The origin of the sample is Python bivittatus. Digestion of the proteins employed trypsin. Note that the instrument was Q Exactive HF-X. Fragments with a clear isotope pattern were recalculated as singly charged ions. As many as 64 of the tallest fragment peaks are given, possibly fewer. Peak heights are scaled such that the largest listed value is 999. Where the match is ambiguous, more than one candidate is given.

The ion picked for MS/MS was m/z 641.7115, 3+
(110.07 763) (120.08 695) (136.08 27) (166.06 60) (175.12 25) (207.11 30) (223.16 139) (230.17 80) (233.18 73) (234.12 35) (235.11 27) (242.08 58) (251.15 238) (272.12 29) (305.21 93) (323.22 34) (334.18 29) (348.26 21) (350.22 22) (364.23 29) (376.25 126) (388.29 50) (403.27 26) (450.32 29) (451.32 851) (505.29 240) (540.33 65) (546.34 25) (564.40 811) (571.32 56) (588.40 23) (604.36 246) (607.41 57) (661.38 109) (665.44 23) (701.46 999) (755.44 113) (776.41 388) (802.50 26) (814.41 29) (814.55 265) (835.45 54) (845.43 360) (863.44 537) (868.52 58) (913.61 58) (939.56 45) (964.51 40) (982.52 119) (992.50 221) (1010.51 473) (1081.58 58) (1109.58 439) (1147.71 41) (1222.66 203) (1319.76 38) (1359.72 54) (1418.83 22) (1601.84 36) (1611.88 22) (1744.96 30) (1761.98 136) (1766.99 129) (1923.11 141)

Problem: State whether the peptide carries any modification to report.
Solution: Yes, it bears a TMTpro tag on the N-terminus and a TMTpro tag on K12.

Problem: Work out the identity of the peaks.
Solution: 451.32 [y1 +K(tmtpro)]; 564.40 [y2 +L]; 701.46 [y3 +H]; 814.55 [y4 +I]; 913.61 [y5 +V]; 1147.71 [y7 +SF]; 1319.76 [y9 +GD]; 1418.83 [y10 +V]; 376.25 [b1 +(tmtpro)-A]; 505.29 [b2 +E]; 604.36 [b3 +V]; 661.38 [b4 +G]; 776.41 [b5 +D]; 863.44 [b6 +S]; 1010.51 [b7 +F]; 1109.58 [b8 +V]; 1222.66 [b9 +I]; 1359.72 [b10 +H]; 845.43 [b6-H2O]; 992.50 [b7-H2O]; 348.26 [a1]; 835.45 [a6]; 982.52 [a7]; 1081.58 [a8]; 1923.11 [precursor]; 207.11 [internal SF-CO]; 223.16 [internal IH-CO]; 235.11 [internal SF]; 251.15 [internal IH]; 272.12 [internal VGD]; 334.18 [internal SFV]; 350.22 [internal VIH]; 364.23 [internal IHL]; 110.07 [Imm-H]; 120.08 [Imm-F]; 305.21 [whole tag]

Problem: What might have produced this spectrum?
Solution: (tmtpro)-AEVGDSFVIHLK(tmtpro) 0.99

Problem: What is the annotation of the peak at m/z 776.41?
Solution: m/z 776.41 = b5; the first 5 residues (AEVGD), charge 1+.

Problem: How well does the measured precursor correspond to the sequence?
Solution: Theoretical m/z = 641.7114, thus error = +0.2 ppm.

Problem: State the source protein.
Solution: Ceruloplasmin-like (LOC103065273, A0A9F2RBC3), residues 101 to 112.

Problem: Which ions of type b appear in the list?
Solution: b1, b2, b3, b4, b5, b6, b7, b8, b9 and b10.